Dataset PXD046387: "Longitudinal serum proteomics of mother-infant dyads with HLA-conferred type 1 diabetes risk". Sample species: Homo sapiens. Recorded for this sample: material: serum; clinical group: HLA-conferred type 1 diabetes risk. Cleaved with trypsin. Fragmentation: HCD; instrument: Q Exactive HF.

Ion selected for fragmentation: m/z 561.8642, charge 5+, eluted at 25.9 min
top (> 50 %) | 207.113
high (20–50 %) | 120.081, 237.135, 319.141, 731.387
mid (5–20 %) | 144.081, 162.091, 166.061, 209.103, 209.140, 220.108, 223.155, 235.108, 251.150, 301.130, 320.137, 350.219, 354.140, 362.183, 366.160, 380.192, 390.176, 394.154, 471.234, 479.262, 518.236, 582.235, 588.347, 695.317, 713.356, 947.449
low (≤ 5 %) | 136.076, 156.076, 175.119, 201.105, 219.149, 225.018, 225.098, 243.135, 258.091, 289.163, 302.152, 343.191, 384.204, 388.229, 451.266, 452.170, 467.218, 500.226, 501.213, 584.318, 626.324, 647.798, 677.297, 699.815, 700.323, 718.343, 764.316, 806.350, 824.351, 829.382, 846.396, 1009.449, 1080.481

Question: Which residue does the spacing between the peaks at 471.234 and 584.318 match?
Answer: The difference is 113.084, which corresponds to leucine or isoleucine (L/I), residue mass 113.084.

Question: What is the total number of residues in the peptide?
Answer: The peptide has 24 residues.

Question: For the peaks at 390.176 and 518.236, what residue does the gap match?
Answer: The residue matching the gap of 128.060 is glutamine (Q), residue mass 128.059.

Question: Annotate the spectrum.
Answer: 319.141 -> y2 +HY, 390.176 -> y3 +A, 518.236 -> y4 +Q, 718.343 -> y6 +TV, 947.449 -> y8 +TQ, 699.815 -> y12++, 235.108 -> b2 +SF, 471.234 -> b4 +VH, 584.318 -> b5 +L, 713.356 -> b6 +E, 647.798 -> b11++, 301.130 -> y2-H2O, 500.226 -> y4-H2O, 501.213 -> y4-NH3, 829.382 -> y7-NH3, 207.113 -> a2, 209.103 -> int. AH, 209.140 -> int. VH-CO, 223.155 -> int. HL-CO, 225.098 -> int. SH, 237.135 -> int. VH, 243.135 -> int. LE, 251.150 -> int. HL, 258.091 -> int. PC(cam), 350.219 -> int. VHL, 354.140 -> int. SHE, 362.183 -> int. HLE-H2O, 380.192 -> int. HLE, 384.204 -> int. FVH, 452.170 -> int. PC(cam)GH, 479.262 -> int. VHLE, 582.235 -> int. PMSHE, 695.317 -> int. PMSHEL, 120.081 -> Imm-F, 136.076 -> Imm-Y, 700.323 -> y12++ iso1

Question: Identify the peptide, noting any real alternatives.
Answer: SFVHLEPMSHELPC(cam)GHTQTVQAHY (confident, 99%)

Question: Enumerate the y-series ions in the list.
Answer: y2, y3, y4, y6, y8 and y12.

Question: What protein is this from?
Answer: Alpha-2-macroglobulin (A2M, P01023), residues 457 to 480.